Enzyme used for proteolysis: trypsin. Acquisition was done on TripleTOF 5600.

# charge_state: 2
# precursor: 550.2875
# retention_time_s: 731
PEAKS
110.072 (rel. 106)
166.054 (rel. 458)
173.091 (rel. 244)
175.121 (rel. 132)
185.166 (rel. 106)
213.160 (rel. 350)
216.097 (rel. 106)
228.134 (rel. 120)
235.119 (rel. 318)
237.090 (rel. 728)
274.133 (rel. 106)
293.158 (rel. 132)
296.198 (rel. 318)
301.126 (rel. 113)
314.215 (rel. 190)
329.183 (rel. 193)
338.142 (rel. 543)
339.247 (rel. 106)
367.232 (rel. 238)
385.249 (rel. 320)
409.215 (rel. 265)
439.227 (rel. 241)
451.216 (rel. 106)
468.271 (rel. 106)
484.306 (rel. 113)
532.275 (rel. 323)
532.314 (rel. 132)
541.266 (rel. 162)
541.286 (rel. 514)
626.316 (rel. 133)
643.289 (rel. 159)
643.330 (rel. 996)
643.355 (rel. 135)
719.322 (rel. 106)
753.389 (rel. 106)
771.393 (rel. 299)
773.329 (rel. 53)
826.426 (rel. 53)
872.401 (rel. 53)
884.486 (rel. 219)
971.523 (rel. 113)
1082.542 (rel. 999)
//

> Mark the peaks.
110.072	imm H
175.121	y(1)
216.097	b(2)
329.183	b(3)
409.215	y(3)
439.227	b(4)-H2O
541.286	prec-H2O++
626.316	y(5)-NH3
643.330	y(5)
771.393	y(6)
884.486	y(7)
971.523	y(8)

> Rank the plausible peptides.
{"QSLQPHYAR": 0.90}